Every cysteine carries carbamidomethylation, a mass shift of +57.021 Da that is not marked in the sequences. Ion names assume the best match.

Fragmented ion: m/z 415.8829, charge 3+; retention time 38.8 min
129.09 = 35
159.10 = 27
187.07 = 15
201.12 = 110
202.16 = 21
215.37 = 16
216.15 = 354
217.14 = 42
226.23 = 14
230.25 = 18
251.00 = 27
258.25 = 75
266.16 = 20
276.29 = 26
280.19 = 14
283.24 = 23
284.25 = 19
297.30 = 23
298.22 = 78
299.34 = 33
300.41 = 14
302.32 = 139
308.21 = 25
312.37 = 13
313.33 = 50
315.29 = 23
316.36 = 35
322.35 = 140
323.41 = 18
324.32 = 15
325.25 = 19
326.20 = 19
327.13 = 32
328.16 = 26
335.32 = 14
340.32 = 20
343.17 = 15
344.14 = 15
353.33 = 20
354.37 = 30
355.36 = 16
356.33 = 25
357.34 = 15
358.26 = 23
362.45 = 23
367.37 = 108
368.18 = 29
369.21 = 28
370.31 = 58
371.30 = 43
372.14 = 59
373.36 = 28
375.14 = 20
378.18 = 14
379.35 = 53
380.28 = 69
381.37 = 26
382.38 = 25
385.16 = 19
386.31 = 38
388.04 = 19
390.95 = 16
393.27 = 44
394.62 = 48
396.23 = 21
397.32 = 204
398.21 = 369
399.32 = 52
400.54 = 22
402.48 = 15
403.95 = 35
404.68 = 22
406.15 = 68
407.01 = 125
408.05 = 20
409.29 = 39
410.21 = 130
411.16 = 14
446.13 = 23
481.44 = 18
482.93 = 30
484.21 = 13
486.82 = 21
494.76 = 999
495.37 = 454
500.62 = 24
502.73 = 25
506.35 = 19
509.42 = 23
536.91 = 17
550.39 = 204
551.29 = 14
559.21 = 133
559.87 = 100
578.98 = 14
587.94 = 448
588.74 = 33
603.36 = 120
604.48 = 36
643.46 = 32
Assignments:
mz,ion
494.76,y8^2
587.94,y10^2
550.39,b10^2 or y9-18^2
322.35,b6^2
302.32,y5^2
559.21,y9^2
410.21,precursor-18^3
603.36,y5
258.25,b3
393.27,y3
604.48,y5 13C
Best candidate: AGEPKCPLM[Oxidation]VK [very strong]
PTMs: oxidation on M9 | Molecular formula: C53H92N14O16S2 | Theoretical neutral mass: 1244.6257 Da | Precursor mass error: +0.9 ppm | Explained intensity: 38% | Protein match: Transthyretin (TTR, O46375) | Taxon: Bos taurus | Specificity: one end was not made by the enzyme | Stretches of unproven order: P4-C6, P7-L8, M9-K11

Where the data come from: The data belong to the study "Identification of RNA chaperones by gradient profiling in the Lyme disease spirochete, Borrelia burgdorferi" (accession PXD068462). Material from Borreliella burgdorferi was analysed. Sample conditions: run type: fraction series; strain: B31-5A4; material: cell lysate; medium: BSK-II medium; extract: glycerol gradient 10-40% fraction; fraction: fraction 2. Digestion protease: trypsin. Recorded with CID fragmentation (instrument: LTQ Orbitrap Velos). Fragment tolerance: 0.5 m/z.